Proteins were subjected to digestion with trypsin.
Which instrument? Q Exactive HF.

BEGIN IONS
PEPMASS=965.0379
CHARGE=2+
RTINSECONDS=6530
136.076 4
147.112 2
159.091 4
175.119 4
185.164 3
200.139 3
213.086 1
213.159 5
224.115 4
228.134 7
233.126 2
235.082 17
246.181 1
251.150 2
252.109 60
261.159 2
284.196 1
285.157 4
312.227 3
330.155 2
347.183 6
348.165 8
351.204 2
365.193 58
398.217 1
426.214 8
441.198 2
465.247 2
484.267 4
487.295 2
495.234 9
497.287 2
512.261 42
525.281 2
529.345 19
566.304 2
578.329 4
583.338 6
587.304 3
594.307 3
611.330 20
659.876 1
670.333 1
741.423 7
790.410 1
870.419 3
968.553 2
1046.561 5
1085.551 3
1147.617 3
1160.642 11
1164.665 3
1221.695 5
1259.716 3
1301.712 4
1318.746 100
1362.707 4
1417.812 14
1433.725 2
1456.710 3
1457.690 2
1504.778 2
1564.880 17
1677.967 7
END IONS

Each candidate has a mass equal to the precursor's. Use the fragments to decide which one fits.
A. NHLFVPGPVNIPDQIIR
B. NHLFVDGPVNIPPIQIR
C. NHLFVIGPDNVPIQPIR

Selected: A, NHLFVPGPVNIPDQIIR.

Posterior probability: 0.99
Fragment assignments: 175.119 y1 +R, 529.345 y4 +QII, 741.423 y6 +PD, 968.553 y8 +NI, 1164.665 y10 +PV, 1221.695 y11 +G, 1318.746 y12 +P, 659.876 y12++, 1417.812 y13 +V, 1564.880 y14 +F, 1677.967 y15 +L, 252.109 b2 +NH, 365.193 b3 +L, 512.261 b4 +F, 611.330 b5 +V, 1301.712 y12-NH3, 235.082 b2-NH3, 347.183 b3-H2O, 348.165 b3-NH3, 495.234 b4-NH3, 594.307 b5-NH3, 224.115 a2, 484.267 a4, 583.338 a5, 200.139 internal-NI-CO, 213.086 internal-PD, 228.134 internal-NI, 251.150 internal-HL, 261.159 internal-LF, 351.204 internal-VPGP, 398.217 internal-HLF, 465.247 internal-PGPVN, 497.287 internal-HLFV, 578.329 internal-PGPVNI